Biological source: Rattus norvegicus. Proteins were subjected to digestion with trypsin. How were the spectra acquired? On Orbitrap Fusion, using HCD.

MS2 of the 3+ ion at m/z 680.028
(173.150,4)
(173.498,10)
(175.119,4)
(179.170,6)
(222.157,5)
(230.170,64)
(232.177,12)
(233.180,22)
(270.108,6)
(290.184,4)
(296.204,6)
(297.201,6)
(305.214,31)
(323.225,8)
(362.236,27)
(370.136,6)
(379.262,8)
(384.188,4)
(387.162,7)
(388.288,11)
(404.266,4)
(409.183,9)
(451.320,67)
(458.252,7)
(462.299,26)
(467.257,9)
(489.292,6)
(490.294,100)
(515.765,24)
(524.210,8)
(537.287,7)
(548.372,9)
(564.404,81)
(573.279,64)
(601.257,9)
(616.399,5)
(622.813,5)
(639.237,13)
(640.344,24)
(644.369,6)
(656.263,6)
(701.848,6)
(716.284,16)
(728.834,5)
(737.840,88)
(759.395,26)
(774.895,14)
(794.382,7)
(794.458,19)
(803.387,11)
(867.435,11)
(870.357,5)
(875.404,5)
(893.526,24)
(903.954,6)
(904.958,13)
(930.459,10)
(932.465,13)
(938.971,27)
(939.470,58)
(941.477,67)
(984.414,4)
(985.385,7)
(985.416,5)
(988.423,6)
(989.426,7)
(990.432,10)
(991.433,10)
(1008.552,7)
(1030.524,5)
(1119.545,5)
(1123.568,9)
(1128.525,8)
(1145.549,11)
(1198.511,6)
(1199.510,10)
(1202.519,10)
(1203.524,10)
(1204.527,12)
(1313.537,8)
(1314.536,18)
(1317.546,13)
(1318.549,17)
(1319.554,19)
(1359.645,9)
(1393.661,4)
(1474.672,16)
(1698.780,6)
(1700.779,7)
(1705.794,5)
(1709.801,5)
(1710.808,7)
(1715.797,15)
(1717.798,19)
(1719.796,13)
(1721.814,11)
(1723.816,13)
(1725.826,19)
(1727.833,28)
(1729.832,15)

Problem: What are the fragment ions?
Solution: 270.108 (internal-PGD), 305.214 (tag ion), 362.236 (b1), 387.162 (internal-DRD), 451.320 (y1), 458.252 (b6^2+), 462.299 (a2), 490.294 (b2), 515.765 (b7^2+), 564.404 (y2), 573.279 (b8^2+), 622.813 (b9^2+), 640.344 (y8^2+), 644.369 (b4), 656.263 (internal-PGDRDD), 728.834 (b11-H2O^2+), 737.840 (b11^2+), 759.395 (b5), 774.895 (y11^2+), 794.382 (b12^2+), 794.458 (y4), 893.526 (y5), 1008.552 (y6), 1030.524 (b7), 1128.525 (b8-NH3), 1145.549 (b8), 1359.645 (b10), 1474.672 (b11)

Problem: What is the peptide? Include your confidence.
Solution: [TMTpro]-GQPGDRDDVDDLK[TMTpro]
Confidence: 99%

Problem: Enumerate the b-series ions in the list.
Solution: b1, b2, b4, b5, b6, b7, b8, b9, b10, b11 and b12.

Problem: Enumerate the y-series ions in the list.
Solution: y1, y2, y4, y5, y6, y8 and y11.